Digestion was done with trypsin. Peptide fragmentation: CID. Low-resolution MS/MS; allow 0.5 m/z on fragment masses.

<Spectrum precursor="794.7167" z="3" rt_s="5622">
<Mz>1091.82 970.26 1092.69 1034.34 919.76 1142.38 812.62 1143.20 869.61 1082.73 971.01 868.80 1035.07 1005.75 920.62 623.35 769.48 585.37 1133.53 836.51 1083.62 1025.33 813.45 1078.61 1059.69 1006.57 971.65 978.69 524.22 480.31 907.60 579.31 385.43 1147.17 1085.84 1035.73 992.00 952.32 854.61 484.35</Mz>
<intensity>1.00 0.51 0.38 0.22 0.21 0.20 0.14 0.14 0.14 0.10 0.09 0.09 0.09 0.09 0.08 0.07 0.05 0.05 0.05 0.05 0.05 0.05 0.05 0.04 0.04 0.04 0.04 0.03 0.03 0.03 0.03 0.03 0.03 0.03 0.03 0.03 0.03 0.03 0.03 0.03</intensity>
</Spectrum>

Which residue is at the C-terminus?
Lysine, K.

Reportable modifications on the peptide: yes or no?
Modified: yes (carbamidomethylation on C11 and oxidation on M14).

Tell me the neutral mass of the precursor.
2381.128 Da, i.e. (m/z − 1.00728) × 3.

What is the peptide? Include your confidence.
VTDGATTLLYC[Carbamidomethyl]GDM[Oxidation]VPTSTHVK
Estimated confidence: secure, 99%
Runners-up: none in contention

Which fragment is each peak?
484.35: y4
769.48: y7
385.43: y7^2
812.62: y14^2
919.76: y16^2
970.26: y17^2
1005.75: y18^2
1034.34: y19^2
1091.82: y20^2
1142.38: y21^2
1035.73: b10
585.37: y11-H2O^2
1082.73: y20-H2O^2
854.61: b9-H2O
868.80: y15^2 or y8

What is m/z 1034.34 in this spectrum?
That peak, m/z 1034.34, is y19^2: the last 19 residues (GATTLLYCGDMVPTSTHVK), charge 2+.

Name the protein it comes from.
Putative metal-dependent hydrolase (Bd2896, Q6MJ87, Bdellovibrio bacteriovorus), residues 201 to 222.

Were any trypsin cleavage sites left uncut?
No, none.

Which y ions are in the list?
y4, y7, y14, y16, y17, y18, y19, y20 and y21.